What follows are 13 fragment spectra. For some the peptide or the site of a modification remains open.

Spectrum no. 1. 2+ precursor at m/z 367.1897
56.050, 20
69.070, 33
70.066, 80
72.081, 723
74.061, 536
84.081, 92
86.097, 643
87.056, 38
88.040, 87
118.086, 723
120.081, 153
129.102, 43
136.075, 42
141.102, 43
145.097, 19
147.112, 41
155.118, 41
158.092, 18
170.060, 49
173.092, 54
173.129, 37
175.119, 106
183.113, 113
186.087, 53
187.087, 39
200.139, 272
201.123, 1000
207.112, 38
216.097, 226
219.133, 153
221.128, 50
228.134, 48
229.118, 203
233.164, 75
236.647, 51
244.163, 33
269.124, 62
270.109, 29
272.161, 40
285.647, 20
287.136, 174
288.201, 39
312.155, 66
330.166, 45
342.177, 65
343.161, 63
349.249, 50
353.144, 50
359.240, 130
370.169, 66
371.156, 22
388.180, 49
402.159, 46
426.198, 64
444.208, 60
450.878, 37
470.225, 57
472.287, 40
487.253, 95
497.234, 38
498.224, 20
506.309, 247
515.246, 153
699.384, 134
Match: DLTNATV
Reliability: 0.70
Lower-ranked matches: none of these (0.30)
Peak assignments: 72.081 V immonium | 74.061 T immonium | 86.097 L/I immonium | 87.056 N immonium | 88.040 a1 | 118.086 y1 | 145.097 internal AT-28 | 158.092 internal NA-28 | 173.092 internal AT | 186.087 internal NA | 201.123 a2 | 216.097 internal TN | 219.133 y2 | 229.118 b2 | 269.124 internal TNA-18 | 272.161 y3-18 | 287.136 internal TNA | 312.155 b3-18 | 330.166 b3 | 388.180 internal TNAT | 426.198 b4-18 | 444.208 b4 | 487.253 y5-18 | 497.234 b5-18 | 498.224 b5-17 | 515.246 b5

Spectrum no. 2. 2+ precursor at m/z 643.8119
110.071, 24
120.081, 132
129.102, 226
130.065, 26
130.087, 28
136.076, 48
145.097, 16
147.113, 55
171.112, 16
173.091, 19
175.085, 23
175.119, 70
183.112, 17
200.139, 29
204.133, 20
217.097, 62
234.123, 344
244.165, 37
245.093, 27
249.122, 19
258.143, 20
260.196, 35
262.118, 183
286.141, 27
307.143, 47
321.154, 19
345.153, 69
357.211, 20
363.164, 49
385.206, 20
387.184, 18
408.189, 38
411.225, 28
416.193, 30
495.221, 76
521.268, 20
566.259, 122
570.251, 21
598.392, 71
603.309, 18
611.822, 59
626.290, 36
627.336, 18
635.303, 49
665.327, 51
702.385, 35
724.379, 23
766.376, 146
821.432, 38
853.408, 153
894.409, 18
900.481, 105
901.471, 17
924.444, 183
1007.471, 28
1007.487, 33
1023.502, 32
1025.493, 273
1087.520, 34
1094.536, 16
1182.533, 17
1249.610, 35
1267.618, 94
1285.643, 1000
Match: NFTASTVASTC[+57.0215]K
Reliability: 0.99
Lower-ranked matches: n/a
Chemical formula: C53H87N15O20S; Calculated mass: 1285.5973 Da; Stretches of unproven order: N1-F2
Peak assignments: 120.081 F immonium | 129.102 y1-18 | 130.087 y1-17 | 145.097 internal TA-28 | 147.113 y1 | 171.112 internal VA | 173.091 internal TA | 234.123 a2 | 245.093 b2-17 | 249.122 internal FT | 258.143 internal VAS | 262.118 b2 | 307.143 y2 | 345.153 b3-18 | 363.164 b3 | 408.189 y3 | 416.193 b4-18 | 495.221 y4 | 566.259 y5 | 665.327 y6 | 766.376 y7 | 853.408 y8 | 924.444 y9 | 1007.487 y10-18 | 1025.493 y10

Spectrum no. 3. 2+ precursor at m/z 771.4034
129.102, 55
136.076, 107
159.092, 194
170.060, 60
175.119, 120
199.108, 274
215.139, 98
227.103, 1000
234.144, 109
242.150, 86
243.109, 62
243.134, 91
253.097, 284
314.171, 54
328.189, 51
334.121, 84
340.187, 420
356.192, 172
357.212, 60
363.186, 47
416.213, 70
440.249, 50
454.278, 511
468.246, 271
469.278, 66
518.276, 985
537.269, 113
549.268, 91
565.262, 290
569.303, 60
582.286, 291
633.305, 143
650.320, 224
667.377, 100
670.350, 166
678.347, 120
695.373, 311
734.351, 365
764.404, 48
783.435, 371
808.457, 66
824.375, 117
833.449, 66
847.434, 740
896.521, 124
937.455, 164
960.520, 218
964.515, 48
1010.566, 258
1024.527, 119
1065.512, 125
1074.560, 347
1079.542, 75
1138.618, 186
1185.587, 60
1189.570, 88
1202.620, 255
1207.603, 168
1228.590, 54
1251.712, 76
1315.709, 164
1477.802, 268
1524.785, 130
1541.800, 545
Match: no confident match

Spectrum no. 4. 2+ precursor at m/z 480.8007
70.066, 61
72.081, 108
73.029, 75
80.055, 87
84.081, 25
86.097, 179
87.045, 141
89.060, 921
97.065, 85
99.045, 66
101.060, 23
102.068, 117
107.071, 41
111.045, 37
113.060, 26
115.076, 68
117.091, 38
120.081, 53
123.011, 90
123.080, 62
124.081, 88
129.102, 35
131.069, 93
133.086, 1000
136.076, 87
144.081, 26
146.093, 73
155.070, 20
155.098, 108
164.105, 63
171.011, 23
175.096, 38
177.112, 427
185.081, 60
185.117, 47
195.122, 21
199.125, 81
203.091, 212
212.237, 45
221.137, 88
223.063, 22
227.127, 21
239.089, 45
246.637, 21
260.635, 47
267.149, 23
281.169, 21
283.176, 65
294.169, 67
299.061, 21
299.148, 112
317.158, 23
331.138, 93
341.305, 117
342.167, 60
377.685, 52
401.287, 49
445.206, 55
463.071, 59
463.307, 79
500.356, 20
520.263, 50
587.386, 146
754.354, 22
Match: no reliable match

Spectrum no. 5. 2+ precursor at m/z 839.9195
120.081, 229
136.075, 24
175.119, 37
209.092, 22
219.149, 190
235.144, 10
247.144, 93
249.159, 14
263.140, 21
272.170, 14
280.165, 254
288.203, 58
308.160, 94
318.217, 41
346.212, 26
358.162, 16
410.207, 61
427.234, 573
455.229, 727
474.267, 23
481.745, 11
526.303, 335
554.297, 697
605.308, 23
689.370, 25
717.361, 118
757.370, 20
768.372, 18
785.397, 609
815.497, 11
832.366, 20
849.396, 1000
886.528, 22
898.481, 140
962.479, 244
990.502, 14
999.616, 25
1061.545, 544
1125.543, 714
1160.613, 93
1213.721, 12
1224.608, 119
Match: [-17.0265]-QPVFVYIPM[+15.9949]MGELR
Reliability: 0.90
Lower-ranked matches: [-17.0265]-QPVFVYIPMM[+15.9949]GELR (0.10)
Chemical formula: C78H119N17O20S2; Calculated mass: 1677.8259 Da; Stretches of unproven order: Q1-P2, P8-M9, G11-E12
Peak assignments for the first candidate: 120.081 F immonium | 136.075 Y immonium | 175.119 y1 | 209.092 b2 | 219.149 internal VF-28 | 235.144 internal VY-28 | 247.144 internal VF | 263.140 internal VY | 280.165 a3 | 288.203 y2 | 308.160 b3 | 346.212 internal VFV | 410.207 internal FVY | 427.234 a4 | 455.229 b4 | 474.267 y4 | 481.745 y8^2 | 526.303 a5 | 554.297 b5 | 605.308 y5 | 689.370 a6 | 717.361 b6 | 785.397 y7-64 | 832.366 y7-17 | 849.396 y7 | 898.481 y8-64 | 962.479 y8 | 1061.545 y9-64 | 1125.543 y9 | 1160.613 y10-64 | 1224.608 y10

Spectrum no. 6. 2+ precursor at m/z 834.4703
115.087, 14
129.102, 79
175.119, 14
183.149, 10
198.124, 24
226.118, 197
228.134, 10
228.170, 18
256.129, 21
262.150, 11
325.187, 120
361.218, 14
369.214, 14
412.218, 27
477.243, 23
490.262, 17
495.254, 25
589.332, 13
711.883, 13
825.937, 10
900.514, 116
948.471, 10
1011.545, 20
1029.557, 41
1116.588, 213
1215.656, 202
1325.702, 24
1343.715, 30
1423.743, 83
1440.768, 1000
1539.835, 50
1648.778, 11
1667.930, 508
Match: no confident match

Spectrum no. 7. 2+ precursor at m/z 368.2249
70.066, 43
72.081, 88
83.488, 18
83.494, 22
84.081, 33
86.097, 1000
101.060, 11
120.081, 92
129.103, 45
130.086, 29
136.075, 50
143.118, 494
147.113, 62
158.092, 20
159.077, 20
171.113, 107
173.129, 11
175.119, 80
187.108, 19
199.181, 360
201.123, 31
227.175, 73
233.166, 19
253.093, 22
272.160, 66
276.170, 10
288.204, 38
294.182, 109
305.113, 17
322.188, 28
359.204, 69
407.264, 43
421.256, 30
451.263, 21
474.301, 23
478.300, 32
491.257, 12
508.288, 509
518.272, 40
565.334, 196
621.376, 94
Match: GLSALFK
Reliability: 0.90
Lower-ranked matches: n/a
Chemical formula: C35H58N8O9; Calculated mass: 734.4327 Da; Stretches of unproven order: G1-L2
Peak assignments: 84.081 K-17 immonium | 86.097 L/I immonium | 120.081 F immonium | 129.103 y1-18 | 130.086 y1-17 | 143.118 a2 | 147.113 y1 | 159.077 internal SA | 171.113 b2 | 173.129 internal LS-28 | 201.123 internal LS | 272.160 internal LSA | 276.170 y2-18 | 294.182 y2 | 407.264 y3 | 478.300 y4 | 565.334 y5

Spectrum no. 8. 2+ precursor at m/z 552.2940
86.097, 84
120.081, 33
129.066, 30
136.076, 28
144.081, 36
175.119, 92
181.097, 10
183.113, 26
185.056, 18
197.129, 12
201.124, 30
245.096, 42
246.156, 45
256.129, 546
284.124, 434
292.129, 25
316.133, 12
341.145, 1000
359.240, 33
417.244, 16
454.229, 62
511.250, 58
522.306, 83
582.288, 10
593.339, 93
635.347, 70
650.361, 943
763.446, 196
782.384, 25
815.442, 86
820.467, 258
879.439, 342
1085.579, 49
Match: GPEGIFLSQR
Reliability: 0.45
Lower-ranked matches: none of these (0.55)
Peak assignments: 86.097 L/I immonium | 120.081 F immonium | 175.119 y1 | 183.113 internal LS-18 | 201.124 internal LS | 256.129 a3 | 284.124 b3 | 341.145 b4 | 454.229 b5 | 650.361 y5 | 763.446 y6 | 820.467 y7

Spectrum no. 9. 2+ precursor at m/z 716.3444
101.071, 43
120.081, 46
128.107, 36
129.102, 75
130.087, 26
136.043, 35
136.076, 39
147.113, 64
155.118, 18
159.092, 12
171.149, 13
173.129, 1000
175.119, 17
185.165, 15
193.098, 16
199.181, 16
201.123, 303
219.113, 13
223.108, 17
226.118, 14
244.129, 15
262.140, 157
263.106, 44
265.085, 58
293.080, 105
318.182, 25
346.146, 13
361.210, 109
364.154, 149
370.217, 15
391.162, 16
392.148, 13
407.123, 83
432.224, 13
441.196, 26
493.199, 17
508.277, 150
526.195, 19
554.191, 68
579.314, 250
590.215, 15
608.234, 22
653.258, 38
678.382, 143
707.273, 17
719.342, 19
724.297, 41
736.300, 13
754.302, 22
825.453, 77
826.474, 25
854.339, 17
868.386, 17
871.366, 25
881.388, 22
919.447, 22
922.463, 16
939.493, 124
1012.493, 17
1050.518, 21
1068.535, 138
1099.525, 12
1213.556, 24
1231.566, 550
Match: none found

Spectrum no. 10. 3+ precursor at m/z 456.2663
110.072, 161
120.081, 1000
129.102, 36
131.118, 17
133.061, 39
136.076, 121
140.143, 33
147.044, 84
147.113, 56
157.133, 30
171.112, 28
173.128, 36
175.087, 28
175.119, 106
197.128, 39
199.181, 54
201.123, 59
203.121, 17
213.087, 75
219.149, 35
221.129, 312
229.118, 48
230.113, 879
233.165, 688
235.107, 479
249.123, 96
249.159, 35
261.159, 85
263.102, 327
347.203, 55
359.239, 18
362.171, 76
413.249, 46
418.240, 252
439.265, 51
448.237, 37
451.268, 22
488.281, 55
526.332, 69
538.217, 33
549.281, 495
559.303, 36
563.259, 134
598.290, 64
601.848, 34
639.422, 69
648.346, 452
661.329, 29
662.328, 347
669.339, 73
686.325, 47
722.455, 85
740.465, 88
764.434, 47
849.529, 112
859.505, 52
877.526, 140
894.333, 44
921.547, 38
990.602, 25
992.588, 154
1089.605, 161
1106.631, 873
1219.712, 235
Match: not identified

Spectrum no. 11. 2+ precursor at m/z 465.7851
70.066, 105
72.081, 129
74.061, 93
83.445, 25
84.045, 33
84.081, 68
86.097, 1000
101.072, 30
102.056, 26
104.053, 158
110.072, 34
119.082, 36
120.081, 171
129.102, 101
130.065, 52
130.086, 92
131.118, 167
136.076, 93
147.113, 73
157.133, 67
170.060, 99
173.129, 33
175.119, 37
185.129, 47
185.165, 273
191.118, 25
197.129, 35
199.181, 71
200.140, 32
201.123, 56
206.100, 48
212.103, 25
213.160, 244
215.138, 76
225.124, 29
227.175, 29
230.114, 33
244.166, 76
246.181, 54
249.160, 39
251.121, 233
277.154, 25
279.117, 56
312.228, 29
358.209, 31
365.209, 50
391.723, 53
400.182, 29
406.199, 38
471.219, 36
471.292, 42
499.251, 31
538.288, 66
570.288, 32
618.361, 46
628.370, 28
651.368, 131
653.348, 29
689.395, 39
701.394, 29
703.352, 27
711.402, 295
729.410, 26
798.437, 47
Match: unassigned

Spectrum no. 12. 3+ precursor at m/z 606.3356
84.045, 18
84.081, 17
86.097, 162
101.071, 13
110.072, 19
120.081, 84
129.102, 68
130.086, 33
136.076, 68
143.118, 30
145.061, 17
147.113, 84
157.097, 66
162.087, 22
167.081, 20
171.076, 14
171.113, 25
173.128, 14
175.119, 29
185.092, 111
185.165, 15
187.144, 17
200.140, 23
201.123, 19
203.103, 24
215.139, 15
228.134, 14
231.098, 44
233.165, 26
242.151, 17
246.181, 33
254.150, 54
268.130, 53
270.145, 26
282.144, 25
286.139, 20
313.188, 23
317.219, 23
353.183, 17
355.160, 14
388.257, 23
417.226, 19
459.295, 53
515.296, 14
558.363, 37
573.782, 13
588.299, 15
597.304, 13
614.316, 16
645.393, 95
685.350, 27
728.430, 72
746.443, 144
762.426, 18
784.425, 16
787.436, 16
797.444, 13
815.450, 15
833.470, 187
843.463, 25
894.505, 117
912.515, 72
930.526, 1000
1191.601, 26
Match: no confident match

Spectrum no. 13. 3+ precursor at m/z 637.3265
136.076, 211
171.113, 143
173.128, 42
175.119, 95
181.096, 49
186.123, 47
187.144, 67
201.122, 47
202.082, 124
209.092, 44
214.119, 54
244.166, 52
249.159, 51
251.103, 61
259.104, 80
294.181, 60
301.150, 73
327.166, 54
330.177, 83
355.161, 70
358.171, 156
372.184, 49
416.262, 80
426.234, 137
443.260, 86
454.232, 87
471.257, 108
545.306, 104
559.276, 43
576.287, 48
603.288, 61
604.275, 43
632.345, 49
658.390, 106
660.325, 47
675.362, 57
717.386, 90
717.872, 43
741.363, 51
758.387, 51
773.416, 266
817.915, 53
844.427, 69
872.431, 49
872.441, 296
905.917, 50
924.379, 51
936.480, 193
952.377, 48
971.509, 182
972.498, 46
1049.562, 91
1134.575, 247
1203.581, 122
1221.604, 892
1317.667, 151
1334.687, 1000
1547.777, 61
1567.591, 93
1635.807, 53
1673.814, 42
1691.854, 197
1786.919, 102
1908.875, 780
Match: unassigned

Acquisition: The material is from Arabidopsis thaliana. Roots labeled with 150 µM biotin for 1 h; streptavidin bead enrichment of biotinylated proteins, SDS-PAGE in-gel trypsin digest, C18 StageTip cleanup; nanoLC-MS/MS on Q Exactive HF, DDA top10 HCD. Enzyme used for proteolysis: trypsin. MS used: Q Exactive HF. Charge deconvolution was applied to those fragments whose charge was readable.